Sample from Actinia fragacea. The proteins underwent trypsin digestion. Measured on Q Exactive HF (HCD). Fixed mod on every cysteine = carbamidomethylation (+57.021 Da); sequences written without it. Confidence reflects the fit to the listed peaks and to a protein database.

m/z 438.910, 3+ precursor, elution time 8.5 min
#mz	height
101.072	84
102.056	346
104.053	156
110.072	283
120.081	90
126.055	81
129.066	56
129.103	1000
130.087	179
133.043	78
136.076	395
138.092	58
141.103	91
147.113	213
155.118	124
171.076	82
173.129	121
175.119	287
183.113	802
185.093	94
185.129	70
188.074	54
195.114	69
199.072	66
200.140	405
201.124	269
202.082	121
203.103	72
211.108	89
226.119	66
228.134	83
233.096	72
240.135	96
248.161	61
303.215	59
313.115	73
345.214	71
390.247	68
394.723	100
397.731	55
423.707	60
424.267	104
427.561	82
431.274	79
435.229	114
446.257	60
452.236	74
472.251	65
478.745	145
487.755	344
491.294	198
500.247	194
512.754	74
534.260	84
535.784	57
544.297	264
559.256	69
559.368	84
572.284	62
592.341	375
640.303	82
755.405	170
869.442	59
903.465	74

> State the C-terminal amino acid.
K (lysine).

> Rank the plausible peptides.
NLLADNDKQRK
Match confidence: secure, 99%

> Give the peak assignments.
ion	m/z
imm Q	101.072
y1-18	129.103
y1-17	130.087
y1	147.113
a2	200.140
b2-17	211.108
b2	228.134
y2	303.215
y6(2+)	394.723
y3	431.274
y7(2+)	452.236
y8-18(2+)	478.745
y8(2+)	487.755
y9-17(2+)	535.784
y9(2+)	544.297
y4	559.368
y7	903.465

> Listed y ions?
y1, y2, y3, y4, y6, y7, y8 and y9.

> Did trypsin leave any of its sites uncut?
missed=2; after K8 and R10.

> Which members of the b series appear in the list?
b2.